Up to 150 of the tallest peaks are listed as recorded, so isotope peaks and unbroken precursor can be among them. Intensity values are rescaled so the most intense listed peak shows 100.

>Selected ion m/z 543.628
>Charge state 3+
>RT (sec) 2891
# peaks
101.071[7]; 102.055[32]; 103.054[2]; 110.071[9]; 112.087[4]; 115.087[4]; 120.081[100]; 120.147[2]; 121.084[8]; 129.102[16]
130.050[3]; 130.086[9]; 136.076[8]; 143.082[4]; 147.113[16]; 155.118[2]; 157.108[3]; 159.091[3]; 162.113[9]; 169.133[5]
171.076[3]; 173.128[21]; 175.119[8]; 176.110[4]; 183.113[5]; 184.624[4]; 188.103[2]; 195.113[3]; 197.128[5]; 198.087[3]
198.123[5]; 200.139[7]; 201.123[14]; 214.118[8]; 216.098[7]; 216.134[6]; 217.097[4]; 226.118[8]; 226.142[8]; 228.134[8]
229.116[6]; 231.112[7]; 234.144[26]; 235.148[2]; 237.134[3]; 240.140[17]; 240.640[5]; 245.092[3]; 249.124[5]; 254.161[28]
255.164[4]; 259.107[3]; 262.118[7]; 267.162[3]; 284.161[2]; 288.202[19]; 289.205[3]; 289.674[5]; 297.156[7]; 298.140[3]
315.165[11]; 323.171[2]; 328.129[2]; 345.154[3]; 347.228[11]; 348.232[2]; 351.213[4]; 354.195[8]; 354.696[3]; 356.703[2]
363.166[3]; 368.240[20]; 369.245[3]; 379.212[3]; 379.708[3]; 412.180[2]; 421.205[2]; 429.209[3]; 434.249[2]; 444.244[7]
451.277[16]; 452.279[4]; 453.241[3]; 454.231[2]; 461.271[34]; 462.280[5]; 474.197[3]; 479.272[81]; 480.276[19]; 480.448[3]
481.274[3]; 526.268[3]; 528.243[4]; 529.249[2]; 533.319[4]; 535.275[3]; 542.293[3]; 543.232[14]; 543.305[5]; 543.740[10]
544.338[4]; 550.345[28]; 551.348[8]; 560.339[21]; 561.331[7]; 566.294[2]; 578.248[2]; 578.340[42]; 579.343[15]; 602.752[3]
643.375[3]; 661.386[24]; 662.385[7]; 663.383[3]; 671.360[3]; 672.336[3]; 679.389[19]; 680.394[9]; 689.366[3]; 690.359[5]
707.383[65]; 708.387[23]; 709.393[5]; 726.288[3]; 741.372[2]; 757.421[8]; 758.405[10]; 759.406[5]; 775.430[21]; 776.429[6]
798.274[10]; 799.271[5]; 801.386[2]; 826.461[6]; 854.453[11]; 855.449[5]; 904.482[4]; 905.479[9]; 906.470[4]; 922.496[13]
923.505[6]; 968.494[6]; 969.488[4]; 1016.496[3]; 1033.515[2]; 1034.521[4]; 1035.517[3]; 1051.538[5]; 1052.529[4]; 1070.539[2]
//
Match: RPPQVEFNTVNLSK
Reliability: almost certain, 99%
PTMs: none; Chemical formula: C72H117N21O22; Calculated mass: 1627.8682 Da; Explained intensity: 78%; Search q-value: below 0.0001; Residues the ladder does not order: R1-P2
Ion assignments:
101.071 imm. Q
102.055 imm. E
112.087 imm. R-NH3
120.081 imm. F
121.084 imm. F+i
129.102 y1-H2O
130.086 y1-NH3
147.113 y1
173.128 internal-TV-CO
176.110 b3(2+)
183.113 internal-TV-H2O
188.103 internal-NT-CO
195.113 internal-PP
198.087 internal-NT-H2O
198.123 internal-PQ-CO
200.139 internal-QV-CO
201.123 internal-TV
214.118 internal-VN
216.098 internal-NT
216.134 y2-H2O
226.118 internal-PQ
228.134 internal-QV
229.116 internal-VE
234.144 y2
235.148 y2+i
237.134 b2-NH3
240.140 b4(2+)
240.640 b4(2+)+i
254.161 b2
255.164 b2+i
262.118 internal-FN
289.674 b5(2+)
297.156 internal-NTV-H2O
315.165 internal-NTV
323.171 internal-PPQ
345.154 internal-FNT-H2O
347.228 y3
348.232 y3+i
351.213 b3
354.195 b6(2+)
354.696 b6(2+)+i
363.166 internal-FNT
379.212 y7-H2O(2+)
379.708 y7-NH3(2+)
429.209 internal-NTVN
444.244 y4-NH3
451.277 a4
452.279 a4+i
453.241 y8-NH3(2+)
454.231 internal-PQVE
461.271 y4
479.272 b4
480.276 b4+i
526.268 y9(2+)
535.275 b9(2+)
550.345 a5
551.348 a5+i
560.339 y5
578.340 b5
579.343 b5+i
643.375 y6-H2O
661.386 y6
662.385 y6+i
663.383 y6+2i
679.389 a6
680.394 a6+i
689.366 b6-H2O
690.359 b6-NH3
707.383 b6
708.387 b6+i
709.393 b6+2i
757.421 y7-H2O
758.405 y7-NH3
759.406 y7-NH3+i
775.430 y7
776.429 y7+i
826.461 a7
854.453 b7
855.449 b7+i
904.482 y8-H2O
905.479 y8-NH3
922.496 y8
923.505 y8+i
968.494 b8
1034.521 y9-NH3
1035.517 y9-NH3+i
1051.538 y9

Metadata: The sample was obtained from Drosophila melanogaster. For digestion, trypsin was used. Fragmentation: HCD; instrument: Q Exactive.